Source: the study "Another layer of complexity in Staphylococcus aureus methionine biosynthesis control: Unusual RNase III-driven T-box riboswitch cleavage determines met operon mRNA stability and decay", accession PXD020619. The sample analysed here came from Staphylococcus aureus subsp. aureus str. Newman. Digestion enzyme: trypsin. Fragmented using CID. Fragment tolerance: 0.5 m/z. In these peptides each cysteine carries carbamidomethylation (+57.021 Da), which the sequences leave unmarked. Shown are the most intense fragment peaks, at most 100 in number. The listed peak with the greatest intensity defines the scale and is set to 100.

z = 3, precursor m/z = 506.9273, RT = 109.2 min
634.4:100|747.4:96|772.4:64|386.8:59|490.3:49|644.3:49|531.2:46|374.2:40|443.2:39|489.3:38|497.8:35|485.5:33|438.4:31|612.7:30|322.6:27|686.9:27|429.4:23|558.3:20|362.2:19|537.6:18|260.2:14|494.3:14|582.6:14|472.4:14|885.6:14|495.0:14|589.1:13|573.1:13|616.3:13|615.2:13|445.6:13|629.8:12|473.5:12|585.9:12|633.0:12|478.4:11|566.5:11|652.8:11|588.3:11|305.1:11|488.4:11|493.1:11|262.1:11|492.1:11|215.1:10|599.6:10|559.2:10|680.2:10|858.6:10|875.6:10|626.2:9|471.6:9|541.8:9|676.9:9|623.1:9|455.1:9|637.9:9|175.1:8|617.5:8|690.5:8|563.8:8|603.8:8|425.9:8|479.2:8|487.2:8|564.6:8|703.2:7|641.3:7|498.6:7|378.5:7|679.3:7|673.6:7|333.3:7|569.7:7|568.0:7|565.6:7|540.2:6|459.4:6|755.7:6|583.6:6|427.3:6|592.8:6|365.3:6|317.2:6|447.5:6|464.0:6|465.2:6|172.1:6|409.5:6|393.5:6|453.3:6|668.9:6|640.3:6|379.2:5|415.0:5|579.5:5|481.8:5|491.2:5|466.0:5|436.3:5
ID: ICDAAIQLMENIK (99%)
Modifications: only the fixed ones
Formula: C64H111N17O21S2
Mass error: +1.2 ppm
Matched intensity: 41%
Backbone bonds with an ion: 7 of 12
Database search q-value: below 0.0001
Order not shown by the fragments: I1-A5, M9-E10
Annotation:
- 260.2: y2
- 374.2: y3
- 634.4: y5
- 747.4: y6
- 875.6: y7
- 438.4: y7^2+
- 495.0: y8^2+
- 531.2: b5
- 644.3: b6
- 322.6: b6^2+
- 772.4: b7
- 386.8: b7^2+
- 885.6: b8
- 443.2: b8^2+
- 686.9: b12^2+